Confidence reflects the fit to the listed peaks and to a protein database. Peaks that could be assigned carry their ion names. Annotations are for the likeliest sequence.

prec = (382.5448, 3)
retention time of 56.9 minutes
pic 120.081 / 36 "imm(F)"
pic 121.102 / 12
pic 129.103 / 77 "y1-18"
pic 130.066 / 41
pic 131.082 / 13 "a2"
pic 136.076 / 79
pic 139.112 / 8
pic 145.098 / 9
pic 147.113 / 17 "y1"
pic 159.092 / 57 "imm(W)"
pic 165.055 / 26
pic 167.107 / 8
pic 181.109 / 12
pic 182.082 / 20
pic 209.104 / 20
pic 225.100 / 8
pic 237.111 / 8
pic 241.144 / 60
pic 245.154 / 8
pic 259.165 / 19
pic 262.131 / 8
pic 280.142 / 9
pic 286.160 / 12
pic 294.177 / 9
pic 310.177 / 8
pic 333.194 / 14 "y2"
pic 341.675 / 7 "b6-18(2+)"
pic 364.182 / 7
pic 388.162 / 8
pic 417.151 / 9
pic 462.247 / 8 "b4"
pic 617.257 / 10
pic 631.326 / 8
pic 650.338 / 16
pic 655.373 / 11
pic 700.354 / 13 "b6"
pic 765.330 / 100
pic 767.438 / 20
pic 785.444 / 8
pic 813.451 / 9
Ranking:
- GTFRHTLWK [confident]
Elemental formula: C54H80N16O12
Mass error: -1.4 ppm
Bond coverage: 4 of 8
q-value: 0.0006
Residues whose order the peaks leave open: G1-R4, H5-T6

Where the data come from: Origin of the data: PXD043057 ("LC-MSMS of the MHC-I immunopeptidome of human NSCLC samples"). Derived from Homo sapiens. The workflow contained no protease digestion step. Analysis was carried out on orbitrap.